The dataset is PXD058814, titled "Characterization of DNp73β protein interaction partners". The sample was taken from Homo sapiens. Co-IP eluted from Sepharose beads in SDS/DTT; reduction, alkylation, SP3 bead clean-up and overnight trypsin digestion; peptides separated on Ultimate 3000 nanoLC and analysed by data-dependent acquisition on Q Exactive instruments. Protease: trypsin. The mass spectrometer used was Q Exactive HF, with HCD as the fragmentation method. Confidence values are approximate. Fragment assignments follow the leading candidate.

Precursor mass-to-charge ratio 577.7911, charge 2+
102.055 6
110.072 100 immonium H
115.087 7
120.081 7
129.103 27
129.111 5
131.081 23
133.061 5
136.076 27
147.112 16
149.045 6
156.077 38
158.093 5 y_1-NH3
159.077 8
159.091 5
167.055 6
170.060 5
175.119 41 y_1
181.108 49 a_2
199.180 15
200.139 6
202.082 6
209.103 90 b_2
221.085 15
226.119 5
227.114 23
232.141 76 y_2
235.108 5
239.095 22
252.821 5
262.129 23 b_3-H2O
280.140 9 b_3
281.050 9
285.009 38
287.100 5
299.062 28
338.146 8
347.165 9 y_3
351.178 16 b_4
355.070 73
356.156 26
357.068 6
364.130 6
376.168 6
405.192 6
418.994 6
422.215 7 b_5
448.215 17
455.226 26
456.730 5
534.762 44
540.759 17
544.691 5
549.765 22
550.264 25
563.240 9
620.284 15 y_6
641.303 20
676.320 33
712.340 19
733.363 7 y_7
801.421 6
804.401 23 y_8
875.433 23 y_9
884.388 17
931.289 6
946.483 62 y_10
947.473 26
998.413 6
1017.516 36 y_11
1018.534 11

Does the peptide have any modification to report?
Yep: deamidation on N10.

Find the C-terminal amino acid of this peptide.
Arginine (R)

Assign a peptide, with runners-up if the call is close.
{"HAAAALAAMN(deam)GR": "high"}

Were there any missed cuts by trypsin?
No site was missed.

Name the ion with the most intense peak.
What appears at m/z 110.072 is immonium H, namely the immonium ion of histidine.